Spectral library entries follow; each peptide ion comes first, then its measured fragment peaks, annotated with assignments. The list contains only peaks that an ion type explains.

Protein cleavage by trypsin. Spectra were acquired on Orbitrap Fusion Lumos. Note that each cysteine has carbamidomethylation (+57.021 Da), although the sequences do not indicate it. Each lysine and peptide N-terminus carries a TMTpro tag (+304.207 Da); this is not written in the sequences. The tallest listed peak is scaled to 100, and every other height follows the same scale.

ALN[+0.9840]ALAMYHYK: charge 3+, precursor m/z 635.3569
m/z 1415.722 intensiteit 7 = y_9; m/z 1153.624 intensiteit 26 = b_8; m/z 1125.627 intensiteit 11 = a_8; m/z 1045.547 intensiteit 7 = y_5; m/z 990.560 intensiteit 40 = b_7
m/z 914.506 intensiteit 18 = y_4; m/z 859.519 intensiteit 53 = b_6; m/z 831.528 intensiteit 6 = a_6; m/z 788.482 intensiteit 38 = b_5; m/z 751.441 intensiteit 41 = y_3
m/z 708.369 intensiteit 9 = y_9^2+; m/z 675.398 intensiteit 78 = b_4; m/z 614.383 intensiteit 100 = y_2; m/z 604.363 intensiteit 49 = b_3; m/z 489.335 intensiteit 18 = b_2
m/z 457.755 intensiteit 7 = y_4^2+; m/z 451.320 intensiteit 85 = y_1; m/z 376.252 intensiteit 16 = b_1; m/z 376.224 intensiteit 45 = y_3^2+; m/z 305.214 intensiteit 17 = cleaved tag
m/z 301.130 intensiteit 15 = int YH; m/z 273.134 intensiteit 12 = int YH-CO
Posterior probability: 99%

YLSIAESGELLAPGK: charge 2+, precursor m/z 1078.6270
m/z 1551.852 intensiteit 17 = b_12; m/z 1480.818 intensiteit 19 = b_11; m/z 1375.774 intensiteit 4 = y_11; m/z 1367.741 intensiteit 23 = b_10; m/z 1254.648 intensiteit 21 = b_9
m/z 1226.658 intensiteit 3 = a_9; m/z 1175.697 intensiteit 5 = y_9; m/z 1125.610 intensiteit 4 = b_8; m/z 1088.663 intensiteit 4 = y_8; m/z 1068.588 intensiteit 8 = b_7
m/z 981.555 intensiteit 14 = b_6; m/z 902.598 intensiteit 6 = y_6; m/z 852.515 intensiteit 15 = b_5; m/z 789.516 intensiteit 12 = y_5; m/z 781.477 intensiteit 20 = b_4
m/z 763.471 intensiteit 5 = b_4-H2O; m/z 676.430 intensiteit 32 = y_4; m/z 668.394 intensiteit 20 = b_3; m/z 650.384 intensiteit 5 = b_3-H2O; m/z 605.393 intensiteit 100 = y_3
m/z 581.361 intensiteit 16 = b_2; m/z 553.366 intensiteit 4 = a_2; m/z 508.341 intensiteit 6 = y_2; m/z 468.278 intensiteit 21 = b_1; m/z 451.320 intensiteit 13 = y_1
m/z 440.284 intensiteit 6 = a_1; m/z 305.215 intensiteit 6 = cleaved tag
Posterior probability: 99%